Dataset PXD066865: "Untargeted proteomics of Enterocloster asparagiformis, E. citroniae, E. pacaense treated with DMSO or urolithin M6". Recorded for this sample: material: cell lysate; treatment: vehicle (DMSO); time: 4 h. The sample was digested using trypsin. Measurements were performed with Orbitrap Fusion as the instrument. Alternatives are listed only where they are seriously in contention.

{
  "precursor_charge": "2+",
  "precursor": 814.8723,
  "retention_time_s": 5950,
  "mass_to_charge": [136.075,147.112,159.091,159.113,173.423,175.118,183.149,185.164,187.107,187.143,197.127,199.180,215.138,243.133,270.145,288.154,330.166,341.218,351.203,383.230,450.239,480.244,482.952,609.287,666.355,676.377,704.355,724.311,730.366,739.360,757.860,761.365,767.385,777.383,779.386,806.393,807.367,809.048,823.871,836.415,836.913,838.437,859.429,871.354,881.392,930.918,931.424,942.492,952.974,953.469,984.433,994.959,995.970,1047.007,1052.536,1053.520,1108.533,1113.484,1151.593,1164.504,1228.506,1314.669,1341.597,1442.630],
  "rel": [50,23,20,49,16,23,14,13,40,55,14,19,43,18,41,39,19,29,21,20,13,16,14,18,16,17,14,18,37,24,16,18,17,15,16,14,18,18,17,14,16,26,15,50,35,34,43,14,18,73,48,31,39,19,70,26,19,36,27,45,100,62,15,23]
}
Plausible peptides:
1. SVTIDELM(+15.99)DEEGFK, very high, 99%
Modified residues: oxidation on M8 | Backbone bonds with an ion: 11 of 13
Ion assignments:
mz,ion
147.112,y1
351.203,y3
480.244,y4
609.287,y5
724.311,y6
871.354,y7
984.433,y8
1113.484,y9
1228.506,y10
1341.597,y11
1442.630,y12
187.107,b2
288.154,b3
1164.504,y10-CH4SO
270.145,b3-H2O
383.230,b4-H2O
159.113,a2
330.166,internal-TID
Another precursor seems to contribute: KWYVVDATGYTLGR (2+, m/z 814.92): y1 175.118, y6 666.355, b5 676.377, y8 838.437, y9 953.469, y10 1052.536, y12 1314.669